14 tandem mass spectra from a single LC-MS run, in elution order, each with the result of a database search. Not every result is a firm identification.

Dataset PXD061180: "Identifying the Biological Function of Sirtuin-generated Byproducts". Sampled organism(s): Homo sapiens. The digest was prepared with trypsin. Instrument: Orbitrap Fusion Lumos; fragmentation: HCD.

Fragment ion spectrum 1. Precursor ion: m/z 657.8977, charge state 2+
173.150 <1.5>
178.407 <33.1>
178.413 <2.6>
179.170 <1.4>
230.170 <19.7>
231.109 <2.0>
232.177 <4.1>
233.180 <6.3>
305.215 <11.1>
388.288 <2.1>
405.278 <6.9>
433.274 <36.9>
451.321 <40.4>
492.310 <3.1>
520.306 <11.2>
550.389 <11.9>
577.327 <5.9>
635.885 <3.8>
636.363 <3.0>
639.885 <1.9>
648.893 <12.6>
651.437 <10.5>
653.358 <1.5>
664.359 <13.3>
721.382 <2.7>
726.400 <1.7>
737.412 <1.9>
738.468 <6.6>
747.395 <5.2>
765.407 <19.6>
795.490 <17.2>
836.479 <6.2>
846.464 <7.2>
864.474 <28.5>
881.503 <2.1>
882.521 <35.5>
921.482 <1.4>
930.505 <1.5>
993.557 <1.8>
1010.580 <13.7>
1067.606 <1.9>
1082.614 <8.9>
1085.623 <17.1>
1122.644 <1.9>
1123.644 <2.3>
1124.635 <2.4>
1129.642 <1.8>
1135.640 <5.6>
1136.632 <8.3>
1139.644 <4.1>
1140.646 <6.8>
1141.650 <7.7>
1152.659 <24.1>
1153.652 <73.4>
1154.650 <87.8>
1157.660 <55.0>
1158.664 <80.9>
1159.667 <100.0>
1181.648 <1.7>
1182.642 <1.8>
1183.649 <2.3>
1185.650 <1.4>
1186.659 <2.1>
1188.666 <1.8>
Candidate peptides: {"(+304.21)-QSGSTVK(+304.21)": "99%"}
From protein: Protease 1 (P15636)
Termini: one end was not made by the enzyme
Peaks accounted for: [(305.215, "intact tag"), (405.278, "a_1"), (433.274, "b_1"), (451.321, "y_1"), (492.310, "a_2"), (520.306, "b_2"), (550.389, "y_2"), (577.327, "b_3"), (636.363, "a_4"), (648.893, "p-H2O^2+"), (651.437, "y_3"), (664.359, "b_4"), (737.412, "a_5"), (738.468, "y_4"), (747.395, "b_5-H2O"), (765.407, "b_5"), (795.490, "y_5"), (836.479, "a_6"), (846.464, "b_6-H2O"), (864.474, "b_6"), (882.521, "y_6")]

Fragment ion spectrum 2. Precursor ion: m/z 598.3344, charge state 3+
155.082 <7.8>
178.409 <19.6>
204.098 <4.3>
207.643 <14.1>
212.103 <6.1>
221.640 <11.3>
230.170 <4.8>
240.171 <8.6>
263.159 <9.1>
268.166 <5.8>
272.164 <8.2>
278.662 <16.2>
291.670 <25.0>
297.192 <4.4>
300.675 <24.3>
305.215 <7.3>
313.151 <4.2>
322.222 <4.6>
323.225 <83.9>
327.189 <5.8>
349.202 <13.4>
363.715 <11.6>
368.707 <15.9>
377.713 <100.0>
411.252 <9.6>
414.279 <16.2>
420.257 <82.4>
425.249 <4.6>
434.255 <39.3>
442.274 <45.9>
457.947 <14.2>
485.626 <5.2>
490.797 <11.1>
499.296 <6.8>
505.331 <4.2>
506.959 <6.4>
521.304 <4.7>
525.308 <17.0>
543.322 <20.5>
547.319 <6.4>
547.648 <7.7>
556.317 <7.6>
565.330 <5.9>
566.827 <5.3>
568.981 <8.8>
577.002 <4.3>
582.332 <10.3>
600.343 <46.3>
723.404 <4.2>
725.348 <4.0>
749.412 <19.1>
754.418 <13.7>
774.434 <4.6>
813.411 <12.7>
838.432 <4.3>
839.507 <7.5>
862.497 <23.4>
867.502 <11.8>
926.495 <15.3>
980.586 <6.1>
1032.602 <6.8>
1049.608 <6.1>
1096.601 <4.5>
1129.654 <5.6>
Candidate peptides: not identified

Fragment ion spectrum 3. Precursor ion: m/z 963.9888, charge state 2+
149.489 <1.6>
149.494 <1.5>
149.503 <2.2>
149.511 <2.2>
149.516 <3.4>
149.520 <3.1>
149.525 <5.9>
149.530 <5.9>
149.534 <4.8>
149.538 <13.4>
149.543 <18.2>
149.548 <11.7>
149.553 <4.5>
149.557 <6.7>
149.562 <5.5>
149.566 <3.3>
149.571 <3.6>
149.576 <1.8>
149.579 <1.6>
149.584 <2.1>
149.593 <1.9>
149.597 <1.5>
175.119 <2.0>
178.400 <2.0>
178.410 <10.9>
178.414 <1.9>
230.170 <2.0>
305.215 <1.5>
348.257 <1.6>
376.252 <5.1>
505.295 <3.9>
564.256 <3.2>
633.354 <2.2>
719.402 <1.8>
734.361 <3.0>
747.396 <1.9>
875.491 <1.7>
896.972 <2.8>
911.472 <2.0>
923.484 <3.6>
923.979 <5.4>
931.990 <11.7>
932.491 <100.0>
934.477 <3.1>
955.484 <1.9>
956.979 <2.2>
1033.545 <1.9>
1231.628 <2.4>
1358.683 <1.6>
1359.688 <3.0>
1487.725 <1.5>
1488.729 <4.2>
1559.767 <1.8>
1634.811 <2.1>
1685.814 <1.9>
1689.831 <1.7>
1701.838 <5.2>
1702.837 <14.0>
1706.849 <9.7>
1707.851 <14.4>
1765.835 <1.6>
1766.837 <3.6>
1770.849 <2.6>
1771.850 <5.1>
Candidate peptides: {"(+304.21)-AEQNM(+15.99)VSIAVGC(+57.02)ATR": "90%"}
From protein: Transketolase (TKT, P29401)
Termini: one end was not made by the enzyme
Peaks accounted for: [(175.119, "y_1"), (305.215, "intact tag"), (348.257, "a_1"), (376.252, "b_1"), (505.295, "b_2"), (564.256, "y_5"), (633.354, "b_3"), (719.402, "a_4"), (734.361, "y_7"), (747.396, "b_4"), (931.990, "p-CH4SO^2+"), (934.477, "y_9"), (955.484, "p-NH3^2+"), (1033.545, "y_10"), (1358.683, "y_13-CH4SO"), (1487.725, "y_14-CH4SO")]

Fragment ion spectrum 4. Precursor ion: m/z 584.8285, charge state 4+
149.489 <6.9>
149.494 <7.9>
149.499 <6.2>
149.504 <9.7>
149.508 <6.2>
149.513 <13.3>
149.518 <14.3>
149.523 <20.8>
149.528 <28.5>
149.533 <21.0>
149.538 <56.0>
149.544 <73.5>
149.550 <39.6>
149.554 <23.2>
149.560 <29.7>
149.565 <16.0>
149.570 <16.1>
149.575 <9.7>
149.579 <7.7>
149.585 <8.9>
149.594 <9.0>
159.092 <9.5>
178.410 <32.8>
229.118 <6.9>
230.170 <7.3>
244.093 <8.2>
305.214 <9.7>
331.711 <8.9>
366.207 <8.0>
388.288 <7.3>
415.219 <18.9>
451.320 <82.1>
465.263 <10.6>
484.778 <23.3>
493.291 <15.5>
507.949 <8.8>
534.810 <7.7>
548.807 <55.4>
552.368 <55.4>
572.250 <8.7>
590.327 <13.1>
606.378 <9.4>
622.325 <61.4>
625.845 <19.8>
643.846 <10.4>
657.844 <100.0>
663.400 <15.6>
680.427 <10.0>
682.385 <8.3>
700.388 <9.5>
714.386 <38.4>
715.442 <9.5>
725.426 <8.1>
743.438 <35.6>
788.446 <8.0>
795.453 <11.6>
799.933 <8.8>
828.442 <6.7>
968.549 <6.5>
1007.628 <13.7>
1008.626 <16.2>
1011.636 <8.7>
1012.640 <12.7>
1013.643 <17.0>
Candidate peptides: {"(+304.21)-TLSHPQQM(+15.99)ALLDQTK(+304.21) isolated at M+1": "99%"}
From protein: Talin-1 (TLN1, Q9Y490)
Peaks accounted for: [(229.118, "int. LD"), (244.093, "int. DQ"), (305.214, "intact tag"), (331.711, "y_3-H2O^2+"), (451.320, "y_1"), (484.778, "b_6^2+"), (548.807, "b_7^2+"), (552.368, "y_2"), (572.250, "int. PQQM(+15.99)A"), (606.378, "b_3"), (622.325, "b_8^2+"), (657.844, "b_9^2+"), (663.400, "y_3-NH3"), (680.427, "y_3"), (714.386, "b_10^2+"), (715.442, "a_4"), (725.426, "b_4-H2O"), (743.438, "b_4"), (795.453, "y_4"), (828.442, "b_12^2+"), (968.549, "b_6")]

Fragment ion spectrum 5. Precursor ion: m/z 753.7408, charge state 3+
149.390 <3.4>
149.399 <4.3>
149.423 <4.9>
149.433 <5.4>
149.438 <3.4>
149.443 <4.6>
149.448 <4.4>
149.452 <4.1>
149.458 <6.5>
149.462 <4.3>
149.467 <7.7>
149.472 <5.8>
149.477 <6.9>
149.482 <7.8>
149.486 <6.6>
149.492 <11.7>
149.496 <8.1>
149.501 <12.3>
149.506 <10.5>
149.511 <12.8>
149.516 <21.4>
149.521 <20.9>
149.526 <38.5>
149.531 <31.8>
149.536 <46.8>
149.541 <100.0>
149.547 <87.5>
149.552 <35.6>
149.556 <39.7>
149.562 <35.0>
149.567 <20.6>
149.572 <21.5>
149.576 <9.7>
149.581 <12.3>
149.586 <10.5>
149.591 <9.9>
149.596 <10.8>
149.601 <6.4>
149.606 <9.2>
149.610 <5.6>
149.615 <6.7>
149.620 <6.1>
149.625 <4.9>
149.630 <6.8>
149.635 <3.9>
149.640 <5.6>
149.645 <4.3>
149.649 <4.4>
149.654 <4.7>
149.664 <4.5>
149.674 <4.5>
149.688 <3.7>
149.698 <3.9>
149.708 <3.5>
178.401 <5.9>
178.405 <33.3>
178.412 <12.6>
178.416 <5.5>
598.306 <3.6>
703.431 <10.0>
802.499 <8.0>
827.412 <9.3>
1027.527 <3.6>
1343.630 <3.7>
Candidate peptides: {"(+304.21)-TSPLVLDSNTVTQGHTAGR isolated at M+1": "45%"}
Peaks accounted for: [(598.306, "y_6"), (703.431, "b_4"), (802.499, "b_5"), (827.412, "y_8"), (1027.527, "y_10"), (1343.630, "y_13")]

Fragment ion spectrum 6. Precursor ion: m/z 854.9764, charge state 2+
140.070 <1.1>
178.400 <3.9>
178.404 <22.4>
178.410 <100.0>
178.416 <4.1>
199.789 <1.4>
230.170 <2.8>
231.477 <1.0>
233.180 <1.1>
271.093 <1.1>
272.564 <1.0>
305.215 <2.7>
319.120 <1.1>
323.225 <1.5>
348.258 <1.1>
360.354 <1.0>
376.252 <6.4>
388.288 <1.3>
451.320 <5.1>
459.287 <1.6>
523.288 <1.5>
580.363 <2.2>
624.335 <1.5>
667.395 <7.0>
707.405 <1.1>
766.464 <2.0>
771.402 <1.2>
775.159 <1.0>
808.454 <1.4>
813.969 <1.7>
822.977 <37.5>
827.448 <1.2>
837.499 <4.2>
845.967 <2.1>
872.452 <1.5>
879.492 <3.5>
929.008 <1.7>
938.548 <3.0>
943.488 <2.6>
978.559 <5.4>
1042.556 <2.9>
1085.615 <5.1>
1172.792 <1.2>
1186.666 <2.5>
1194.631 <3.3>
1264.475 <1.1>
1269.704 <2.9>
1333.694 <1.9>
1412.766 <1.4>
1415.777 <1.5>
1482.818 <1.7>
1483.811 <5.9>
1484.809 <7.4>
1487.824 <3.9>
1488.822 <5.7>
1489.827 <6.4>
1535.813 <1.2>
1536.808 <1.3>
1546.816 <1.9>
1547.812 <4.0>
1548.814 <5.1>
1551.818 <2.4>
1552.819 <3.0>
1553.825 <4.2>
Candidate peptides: {"(+304.21)-AM(+15.99)TFTAVSEK(+304.21)": "99%"}
From protein: Bleomycin hydrolase (BLMH, Q13867)
Termini: one end was not made by the enzyme
Peaks accounted for: [(305.215, "intact tag"), (348.258, "a_1"), (376.252, "b_1"), (451.320, "y_1"), (459.287, "b_2-CH4SO"), (523.288, "b_2"), (580.363, "y_2"), (624.335, "b_3"), (667.395, "y_3"), (707.405, "b_4-CH4SO"), (766.464, "y_4"), (771.402, "b_4"), (808.454, "b_5-CH4SO"), (822.977, "p-CH4SO^2+"), (837.499, "y_5"), (845.967, "p-H2O^2+"), (872.452, "b_5"), (879.492, "b_6-CH4SO"), (938.548, "y_6"), (943.488, "b_6"), (978.559, "b_7-CH4SO"), (1042.556, "b_7"), (1085.615, "y_7"), (1186.666, "y_8"), (1194.631, "b_9-CH4SO"), (1269.704, "y_9-CH4SO"), (1333.694, "y_9")]

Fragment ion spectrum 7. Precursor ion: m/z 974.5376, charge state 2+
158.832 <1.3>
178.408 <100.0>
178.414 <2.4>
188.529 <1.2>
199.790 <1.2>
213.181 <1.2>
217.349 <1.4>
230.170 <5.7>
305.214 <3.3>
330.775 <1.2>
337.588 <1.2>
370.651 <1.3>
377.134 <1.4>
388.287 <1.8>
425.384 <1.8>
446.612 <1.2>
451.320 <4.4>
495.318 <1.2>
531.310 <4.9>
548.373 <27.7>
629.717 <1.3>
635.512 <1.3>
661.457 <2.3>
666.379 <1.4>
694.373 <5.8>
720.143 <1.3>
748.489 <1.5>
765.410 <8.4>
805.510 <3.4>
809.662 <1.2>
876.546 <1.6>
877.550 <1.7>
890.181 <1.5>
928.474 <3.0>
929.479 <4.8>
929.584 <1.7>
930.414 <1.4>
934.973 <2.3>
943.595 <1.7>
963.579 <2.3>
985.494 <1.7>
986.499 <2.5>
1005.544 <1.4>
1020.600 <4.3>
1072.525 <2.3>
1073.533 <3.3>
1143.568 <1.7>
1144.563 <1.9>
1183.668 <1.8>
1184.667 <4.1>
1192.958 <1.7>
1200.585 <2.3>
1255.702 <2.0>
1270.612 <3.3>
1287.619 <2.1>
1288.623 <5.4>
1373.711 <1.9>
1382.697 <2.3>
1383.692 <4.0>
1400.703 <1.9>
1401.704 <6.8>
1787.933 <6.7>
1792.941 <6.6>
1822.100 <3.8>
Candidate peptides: {"(+304.21)-PEYAYGSAGSLPK(+304.21)": "99%"}
From protein: Peptidyl-prolyl cis-trans isomerase FKBP5 (FKBP5, Q13451)
Peaks accounted for: [(305.214, "intact tag"), (451.320, "y_1"), (531.310, "b_2"), (548.373, "y_2"), (661.457, "y_3"), (666.379, "a_3"), (694.373, "b_3"), (748.489, "y_4"), (765.410, "b_4"), (805.510, "y_5"), (876.546, "y_6"), (877.550, "y_6 isotope"), (928.474, "b_5"), (963.579, "y_7"), (985.494, "b_6"), (1020.600, "y_8"), (1072.525, "b_7"), (1143.568, "b_8"), (1144.563, "b_8 isotope"), (1183.668, "y_9"), (1200.585, "b_9"), (1287.619, "b_10"), (1382.697, "b_11-H2O"), (1400.703, "b_11")]

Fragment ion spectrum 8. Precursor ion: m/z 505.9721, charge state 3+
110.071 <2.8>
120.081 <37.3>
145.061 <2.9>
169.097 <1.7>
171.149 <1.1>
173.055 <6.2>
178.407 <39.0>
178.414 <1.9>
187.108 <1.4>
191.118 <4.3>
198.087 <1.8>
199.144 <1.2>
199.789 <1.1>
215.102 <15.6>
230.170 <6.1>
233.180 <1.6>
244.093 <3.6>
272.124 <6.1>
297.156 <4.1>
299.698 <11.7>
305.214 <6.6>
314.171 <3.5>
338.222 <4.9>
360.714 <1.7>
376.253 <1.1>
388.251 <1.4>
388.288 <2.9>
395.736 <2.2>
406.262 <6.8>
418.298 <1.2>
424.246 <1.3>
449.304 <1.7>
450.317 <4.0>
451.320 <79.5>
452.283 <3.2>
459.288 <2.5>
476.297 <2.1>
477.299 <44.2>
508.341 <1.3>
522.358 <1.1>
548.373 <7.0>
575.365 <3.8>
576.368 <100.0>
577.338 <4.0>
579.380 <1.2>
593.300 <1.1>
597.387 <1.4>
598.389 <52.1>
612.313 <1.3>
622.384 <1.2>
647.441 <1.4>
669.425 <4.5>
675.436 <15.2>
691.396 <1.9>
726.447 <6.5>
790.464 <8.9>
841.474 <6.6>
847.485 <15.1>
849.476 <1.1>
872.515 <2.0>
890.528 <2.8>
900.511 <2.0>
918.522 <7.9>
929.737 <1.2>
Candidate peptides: {"(+304.21)-TAVVDGAFK(+304.21)": "99%"}
From protein: Peroxiredoxin-2 (PRDX2, P32119)
Termini: one end was not made by the enzyme
Peaks accounted for: [(120.081, "immonium F"), (145.061, "int. DG-CO"), (171.149, "int. VV-CO"), (173.055, "int. DG"), (187.108, "int. VD-CO"), (199.144, "int. VV"), (215.102, "int. VD"), (244.093, "int. DGA"), (272.124, "int. VDG"), (299.698, "y_2^2+"), (305.214, "intact tag"), (314.171, "int. VVD"), (406.262, "b_1"), (449.304, "a_2"), (451.320, "y_1"), (459.288, "b_2-H2O"), (477.299, "b_2"), (548.373, "a_3"), (576.368, "b_3"), (598.389, "y_2"), (647.441, "a_4"), (669.425, "y_3"), (675.436, "b_4"), (726.447, "y_4"), (790.464, "b_5"), (841.474, "y_5"), (847.485, "b_6"), (890.528, "a_7"), (900.511, "b_7-H2O"), (918.522, "b_7")]

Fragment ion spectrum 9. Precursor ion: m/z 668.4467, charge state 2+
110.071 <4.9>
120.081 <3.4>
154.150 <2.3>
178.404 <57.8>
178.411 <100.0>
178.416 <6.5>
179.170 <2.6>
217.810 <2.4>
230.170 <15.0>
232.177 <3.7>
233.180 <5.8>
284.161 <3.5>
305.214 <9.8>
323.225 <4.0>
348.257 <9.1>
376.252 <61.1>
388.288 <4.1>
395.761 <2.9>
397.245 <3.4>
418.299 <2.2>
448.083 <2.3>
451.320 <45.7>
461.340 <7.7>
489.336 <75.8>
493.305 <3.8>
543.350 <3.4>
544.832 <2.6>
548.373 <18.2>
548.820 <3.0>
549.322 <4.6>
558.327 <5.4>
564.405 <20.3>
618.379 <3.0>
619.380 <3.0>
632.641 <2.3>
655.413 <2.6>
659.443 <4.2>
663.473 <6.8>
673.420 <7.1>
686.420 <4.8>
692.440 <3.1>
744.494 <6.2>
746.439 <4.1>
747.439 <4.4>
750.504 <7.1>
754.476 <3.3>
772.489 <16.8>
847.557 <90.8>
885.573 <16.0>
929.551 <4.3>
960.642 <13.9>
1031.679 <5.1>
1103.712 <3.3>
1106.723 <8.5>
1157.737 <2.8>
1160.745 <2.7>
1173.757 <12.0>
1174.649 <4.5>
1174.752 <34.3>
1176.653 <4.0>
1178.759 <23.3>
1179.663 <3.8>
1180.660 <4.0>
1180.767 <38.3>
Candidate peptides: {"(+304.21)-ALPSVIK(+304.21)": "99%"}
From protein: D-glutamate cyclase, mitochondrial (DGLUCY, Q7Z3D6)
Termini: one end was not made by the enzyme
Peaks accounted for: [(284.161, "int. PSV"), (305.214, "intact tag"), (348.257, "a_1"), (376.252, "b_1"), (397.245, "int. LPSV"), (451.320, "y_1"), (461.340, "a_2"), (489.336, "b_2"), (564.405, "y_2"), (655.413, "b_4-H2O"), (659.443, "p-H2O^2+"), (663.473, "y_3"), (673.420, "b_4"), (744.494, "a_5"), (750.504, "y_4"), (754.476, "b_5-H2O"), (772.489, "b_5"), (847.557, "y_5"), (885.573, "b_6"), (960.642, "y_6")]

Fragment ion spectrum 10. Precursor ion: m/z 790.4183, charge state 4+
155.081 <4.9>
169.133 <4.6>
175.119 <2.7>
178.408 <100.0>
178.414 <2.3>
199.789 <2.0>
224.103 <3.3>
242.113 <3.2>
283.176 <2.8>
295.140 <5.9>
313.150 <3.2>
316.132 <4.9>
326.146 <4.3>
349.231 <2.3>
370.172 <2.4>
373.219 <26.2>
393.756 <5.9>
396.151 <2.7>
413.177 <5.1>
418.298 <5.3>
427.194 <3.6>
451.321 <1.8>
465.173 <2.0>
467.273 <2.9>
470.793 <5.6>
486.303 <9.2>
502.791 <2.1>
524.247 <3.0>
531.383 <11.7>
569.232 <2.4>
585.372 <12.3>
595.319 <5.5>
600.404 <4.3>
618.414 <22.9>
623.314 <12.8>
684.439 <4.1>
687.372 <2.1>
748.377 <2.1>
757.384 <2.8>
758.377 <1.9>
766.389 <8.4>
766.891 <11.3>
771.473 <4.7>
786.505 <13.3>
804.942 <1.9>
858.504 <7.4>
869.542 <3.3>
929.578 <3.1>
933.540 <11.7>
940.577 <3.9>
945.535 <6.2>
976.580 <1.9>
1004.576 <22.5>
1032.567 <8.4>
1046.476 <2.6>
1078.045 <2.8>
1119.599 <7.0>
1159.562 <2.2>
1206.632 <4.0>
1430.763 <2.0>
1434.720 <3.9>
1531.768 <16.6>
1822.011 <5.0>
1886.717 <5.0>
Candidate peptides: {"(+304.21)-LISPAM(+15.99)APGSAGGPVPGGNSSSSSSVVIPTR isolated at M+1": "99%"}
From protein: TBC1 domain family member 5 (TBC1D5, Q92609)
Peaks accounted for: [(155.081, "int. PG"), (175.119, "y_1"), (224.103, "int. PGS-H2O"), (242.113, "int. PGS"), (313.150, "int. APGS"), (316.132, "int. PAM(+15.99)"), (326.146, "int. PGGN"), (370.172, "int. PGSAG"), (373.219, "y_3"), (413.177, "int. PGGNS"), (418.298, "b_1"), (427.194, "int. PGSAGG"), (486.303, "y_4"), (531.383, "b_2"), (585.372, "y_5"), (600.404, "b_3-H2O"), (618.414, "b_3"), (684.439, "y_6"), (757.384, "y_16-H2O^2+"), (766.389, "y_16^2+"), (766.891, "y_16^2+ isotope"), (771.473, "y_7"), (786.505, "b_5"), (858.504, "y_8"), (869.542, "b_6-CH4SO"), (933.540, "b_6"), (940.577, "b_7-CH4SO"), (945.535, "y_9"), (976.580, "a_7"), (1004.576, "b_7"), (1032.567, "y_10"), (1119.599, "y_11"), (1206.632, "y_12"), (1430.763, "b_13"), (1434.720, "y_15"), (1531.768, "y_16")]

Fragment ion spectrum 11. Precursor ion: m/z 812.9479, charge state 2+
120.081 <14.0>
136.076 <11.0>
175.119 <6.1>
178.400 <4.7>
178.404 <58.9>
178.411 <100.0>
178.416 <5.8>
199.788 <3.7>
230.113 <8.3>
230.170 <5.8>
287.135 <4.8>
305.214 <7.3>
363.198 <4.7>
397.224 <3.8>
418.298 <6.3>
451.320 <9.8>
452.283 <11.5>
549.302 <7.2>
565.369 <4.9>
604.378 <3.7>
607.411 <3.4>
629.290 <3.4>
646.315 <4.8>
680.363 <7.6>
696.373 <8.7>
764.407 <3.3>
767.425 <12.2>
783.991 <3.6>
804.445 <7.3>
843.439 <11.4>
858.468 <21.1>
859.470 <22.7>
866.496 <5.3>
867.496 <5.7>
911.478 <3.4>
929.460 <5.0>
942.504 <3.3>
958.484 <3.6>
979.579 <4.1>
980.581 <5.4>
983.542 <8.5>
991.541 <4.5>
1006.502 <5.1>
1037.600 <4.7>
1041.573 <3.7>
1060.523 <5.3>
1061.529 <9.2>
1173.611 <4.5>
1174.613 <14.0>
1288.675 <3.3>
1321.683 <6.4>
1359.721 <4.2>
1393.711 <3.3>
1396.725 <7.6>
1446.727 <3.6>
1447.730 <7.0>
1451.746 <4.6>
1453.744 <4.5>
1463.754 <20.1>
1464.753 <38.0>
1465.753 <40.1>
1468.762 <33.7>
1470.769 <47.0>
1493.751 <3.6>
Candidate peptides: {"(+304.21)-FLSDVLGPETSR": "99%"}
From protein: LanC-like protein 2 (LANCL2, Q9NS86)
Termini: one end was not made by the enzyme
Peaks accounted for: [(120.081, "immonium F"), (175.119, "y_1"), (305.214, "intact tag"), (363.198, "y_3"), (452.283, "b_1"), (565.369, "b_2"), (629.290, "y_6-NH3"), (646.315, "y_6"), (767.425, "b_4"), (858.468, "y_8"), (859.470, "y_8 isotope"), (866.496, "b_5"), (867.496, "b_5 isotope"), (979.579, "b_6"), (1060.523, "y_10"), (1173.611, "y_11")]

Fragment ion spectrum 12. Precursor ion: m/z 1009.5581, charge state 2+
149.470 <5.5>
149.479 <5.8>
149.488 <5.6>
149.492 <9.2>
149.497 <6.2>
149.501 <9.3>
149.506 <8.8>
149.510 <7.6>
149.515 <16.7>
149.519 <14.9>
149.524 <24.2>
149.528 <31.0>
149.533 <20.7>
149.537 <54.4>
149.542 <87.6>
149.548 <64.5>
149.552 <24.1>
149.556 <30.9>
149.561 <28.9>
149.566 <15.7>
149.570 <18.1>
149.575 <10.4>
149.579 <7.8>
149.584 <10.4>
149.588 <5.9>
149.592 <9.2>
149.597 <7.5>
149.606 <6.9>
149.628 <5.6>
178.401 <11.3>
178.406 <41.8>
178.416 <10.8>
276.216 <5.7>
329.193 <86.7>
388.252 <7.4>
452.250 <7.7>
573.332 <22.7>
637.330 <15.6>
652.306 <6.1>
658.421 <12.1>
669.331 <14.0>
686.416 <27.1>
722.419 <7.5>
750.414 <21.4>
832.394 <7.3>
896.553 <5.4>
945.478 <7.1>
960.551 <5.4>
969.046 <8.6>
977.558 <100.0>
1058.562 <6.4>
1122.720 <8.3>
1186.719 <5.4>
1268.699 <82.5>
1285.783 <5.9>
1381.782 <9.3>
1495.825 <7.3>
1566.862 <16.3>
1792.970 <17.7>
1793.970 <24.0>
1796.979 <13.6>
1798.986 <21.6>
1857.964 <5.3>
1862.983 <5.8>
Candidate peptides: {"(+304.21)-M(+15.99)ANIPLLLYPQDGPR": "99%"}
From protein: Prosaposin (PSAP, P07602)
Termini: one end was not made by the enzyme
Peaks accounted for: [(329.193, "y_3"), (452.250, "b_1"), (573.332, "b_3-CH4SO"), (637.330, "b_3"), (652.306, "y_6-NH3"), (669.331, "y_6"), (686.416, "b_4-CH4SO"), (722.419, "a_4"), (750.414, "b_4"), (832.394, "y_7"), (896.553, "b_6-CH4SO"), (945.478, "y_8"), (960.551, "b_6"), (977.558, "p-CH4SO^2+"), (1058.562, "y_9"), (1122.720, "b_8-CH4SO"), (1186.719, "b_8"), (1268.699, "y_11"), (1285.783, "b_9-CH4SO"), (1381.782, "y_12"), (1495.825, "y_13"), (1566.862, "y_14")]

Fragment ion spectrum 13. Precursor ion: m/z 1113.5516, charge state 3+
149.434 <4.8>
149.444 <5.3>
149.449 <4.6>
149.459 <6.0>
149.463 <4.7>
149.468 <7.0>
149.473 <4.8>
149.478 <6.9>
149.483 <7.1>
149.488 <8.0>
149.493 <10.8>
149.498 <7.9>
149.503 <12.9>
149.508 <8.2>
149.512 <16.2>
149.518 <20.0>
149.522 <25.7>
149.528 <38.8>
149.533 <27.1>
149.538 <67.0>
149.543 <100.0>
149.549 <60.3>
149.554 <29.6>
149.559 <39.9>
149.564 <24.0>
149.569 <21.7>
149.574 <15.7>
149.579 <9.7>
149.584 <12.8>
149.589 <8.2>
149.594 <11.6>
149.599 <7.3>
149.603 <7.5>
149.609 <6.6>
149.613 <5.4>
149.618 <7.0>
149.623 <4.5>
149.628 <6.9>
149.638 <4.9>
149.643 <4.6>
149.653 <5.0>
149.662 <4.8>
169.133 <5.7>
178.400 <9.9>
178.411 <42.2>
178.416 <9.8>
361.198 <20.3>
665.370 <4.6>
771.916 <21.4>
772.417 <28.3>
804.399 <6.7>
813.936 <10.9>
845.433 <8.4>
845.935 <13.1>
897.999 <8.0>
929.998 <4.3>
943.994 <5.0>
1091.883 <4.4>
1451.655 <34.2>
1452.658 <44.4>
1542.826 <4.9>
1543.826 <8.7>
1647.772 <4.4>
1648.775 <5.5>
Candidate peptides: {"(+304.21)-RPLWESGPTVDM(+15.99)PVPSSFNDISQDWR isolated at M+2": "60%"}
Peaks accounted for: [(361.198, "y_2"), (771.916, "b_11^2+"), (772.417, "b_11^2+ isotope"), (804.399, "y_6"), (845.433, "b_12^2+"), (845.935, "b_12^2+ isotope"), (1451.655, "y_12"), (1452.658, "y_12 isotope"), (1542.826, "b_11"), (1543.826, "b_11 isotope"), (1647.772, "y_14"), (1648.775, "y_14 isotope")]

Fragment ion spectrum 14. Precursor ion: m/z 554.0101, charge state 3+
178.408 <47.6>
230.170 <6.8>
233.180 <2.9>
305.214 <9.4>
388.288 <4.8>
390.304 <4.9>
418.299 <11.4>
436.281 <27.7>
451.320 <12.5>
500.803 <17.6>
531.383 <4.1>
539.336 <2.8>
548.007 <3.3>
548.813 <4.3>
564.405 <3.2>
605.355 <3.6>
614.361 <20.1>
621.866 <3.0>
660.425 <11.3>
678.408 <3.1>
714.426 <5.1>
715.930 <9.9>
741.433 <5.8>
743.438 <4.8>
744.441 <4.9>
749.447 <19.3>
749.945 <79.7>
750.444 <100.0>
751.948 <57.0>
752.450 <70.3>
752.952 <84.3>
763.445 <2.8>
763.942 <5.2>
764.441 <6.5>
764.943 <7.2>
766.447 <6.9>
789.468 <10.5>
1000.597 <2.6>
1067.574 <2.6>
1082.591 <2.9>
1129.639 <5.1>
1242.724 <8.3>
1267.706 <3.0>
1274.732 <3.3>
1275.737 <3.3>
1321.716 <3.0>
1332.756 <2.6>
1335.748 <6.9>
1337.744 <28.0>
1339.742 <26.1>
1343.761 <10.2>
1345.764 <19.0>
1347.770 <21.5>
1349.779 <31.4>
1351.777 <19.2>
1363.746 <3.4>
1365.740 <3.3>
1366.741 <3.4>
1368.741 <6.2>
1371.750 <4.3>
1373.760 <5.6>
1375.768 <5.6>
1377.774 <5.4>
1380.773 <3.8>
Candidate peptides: unidentified